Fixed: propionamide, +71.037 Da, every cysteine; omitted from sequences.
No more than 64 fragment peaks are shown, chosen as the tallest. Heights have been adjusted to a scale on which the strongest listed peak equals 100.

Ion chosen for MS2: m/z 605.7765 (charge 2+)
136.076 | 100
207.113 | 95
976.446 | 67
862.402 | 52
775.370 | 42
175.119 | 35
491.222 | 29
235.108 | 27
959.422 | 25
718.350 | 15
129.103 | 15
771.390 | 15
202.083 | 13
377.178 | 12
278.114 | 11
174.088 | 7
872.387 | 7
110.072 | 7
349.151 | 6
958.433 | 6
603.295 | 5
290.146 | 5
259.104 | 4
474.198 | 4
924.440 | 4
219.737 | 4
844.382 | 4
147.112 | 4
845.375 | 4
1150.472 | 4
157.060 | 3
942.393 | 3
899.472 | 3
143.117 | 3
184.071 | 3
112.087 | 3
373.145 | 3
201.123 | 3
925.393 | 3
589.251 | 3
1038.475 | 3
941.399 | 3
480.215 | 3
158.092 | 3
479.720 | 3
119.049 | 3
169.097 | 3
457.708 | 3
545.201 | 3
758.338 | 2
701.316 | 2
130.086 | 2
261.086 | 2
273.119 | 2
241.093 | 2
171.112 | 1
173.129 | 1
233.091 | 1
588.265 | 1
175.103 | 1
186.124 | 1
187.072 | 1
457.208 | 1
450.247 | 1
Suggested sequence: AYNSGNLNSDR (0.99)
Mods: none
Monoisotopic mass: 1209.5374 Da
Precursor mass error: +0.8 ppm
Matched intensity: 82%
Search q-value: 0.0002
Neutral mass: 1209.538 Da
Peak labels: 112.087 Imm-R-NH3; 136.076 Imm-Y; 158.092 y1-NH3; 174.088 internal NS-CO; 175.119 y1; 184.071 internal NS-H2O; 202.083 internal NS; 207.113 a2; 235.108 b2; 241.093 internal NSG-H2O; 259.104 internal NSG; 273.119 y2-NH3; 278.114 internal YN; 290.146 y2; 349.151 b3; 373.145 internal NSGN; 377.178 y3; 474.198 y4-NH3; 479.720 y9-H2O^2+; 480.215 y9-NH3^2+; 491.222 y4; 701.316 y6-NH3; 718.350 y6; 758.338 y7-NH3; 775.370 y7; 845.375 y8-NH3; 862.402 y8; 958.433 y9-H2O; 959.422 y9-NH3; 976.446 y9

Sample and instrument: Cleavage enzyme: trypsin. What were the spectra measured on? Q Exactive.